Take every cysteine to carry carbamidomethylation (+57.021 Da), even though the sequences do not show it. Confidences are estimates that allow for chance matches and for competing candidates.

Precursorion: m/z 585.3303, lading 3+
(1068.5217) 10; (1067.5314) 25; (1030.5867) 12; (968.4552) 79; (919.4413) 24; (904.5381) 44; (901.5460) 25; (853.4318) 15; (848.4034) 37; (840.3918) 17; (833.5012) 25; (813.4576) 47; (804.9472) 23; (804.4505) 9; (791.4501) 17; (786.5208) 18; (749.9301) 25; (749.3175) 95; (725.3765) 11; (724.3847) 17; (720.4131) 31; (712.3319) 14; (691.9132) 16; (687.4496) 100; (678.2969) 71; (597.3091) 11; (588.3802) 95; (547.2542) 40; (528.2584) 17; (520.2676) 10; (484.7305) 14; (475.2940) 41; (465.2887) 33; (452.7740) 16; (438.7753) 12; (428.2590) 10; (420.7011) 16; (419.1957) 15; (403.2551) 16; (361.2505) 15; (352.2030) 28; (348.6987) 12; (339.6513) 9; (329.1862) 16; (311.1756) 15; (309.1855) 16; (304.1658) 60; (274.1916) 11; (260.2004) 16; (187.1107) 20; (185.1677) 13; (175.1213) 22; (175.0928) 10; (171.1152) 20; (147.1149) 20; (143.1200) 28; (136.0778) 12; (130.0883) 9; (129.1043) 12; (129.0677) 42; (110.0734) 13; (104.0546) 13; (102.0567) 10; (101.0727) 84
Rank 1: GAQDRPVEDVVINTIK (99%)
Modifications: none | Elemental formula: C75H128N22O26 | Calculated monoisotopic mass: 1752.9370 Da | Precursor error: +18.3 ppm | Source protein: Peptidyl-prolyl cis-trans isomerase (BTBSAS_220004, A0A1D2LSK3) | Taxon: Brochothrix thermosphacta | Stretches of unproven order: G1-A2, Q3-D4, P6-V7
Explained peaks: 101.0727 a2, 102.0567 imm(E), 129.0677 b2, 129.1043 y1-H2O, 130.0883 y1-NH3, 147.1149 y1, 260.2004 y2, 311.1756 internal-INT-H2O, 329.1862 internal-INT, 361.2505 y3, 428.2590 internal-VINT, 475.2940 y4, 484.7305 b9^2, 528.2584 b5, 588.3802 y5, 687.4496 y6, 691.9132 y12^2, 724.3847 b7, 786.5208 y7, 804.4505 y14-H2O^2, 804.9472 y14-NH3^2, 813.4576 y14^2, 853.4318 b8, 901.5460 y8, 968.4552 b9, 1030.5867 y9, 1067.5314 b10
Apparently also in the isolation window: LTHLPTGIAVAMQDER (3+, m/z 584.65): 175.1213 y1, 304.1658 y2, 352.2030 b3, 419.1957 y3, 465.2887 b4, 547.2542 y4, 678.2969 y5, 720.4131 b7, 833.5012 b8, 848.4034 y7, 904.5381 b9, 919.4413 y8

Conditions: Sample details: material: bacterial cells; medium: meat simulation medium; time: exponential growth phase. Protein digestion was performed with trypsin. Data were collected with HCD fragmentation on Q Exactive HF-X.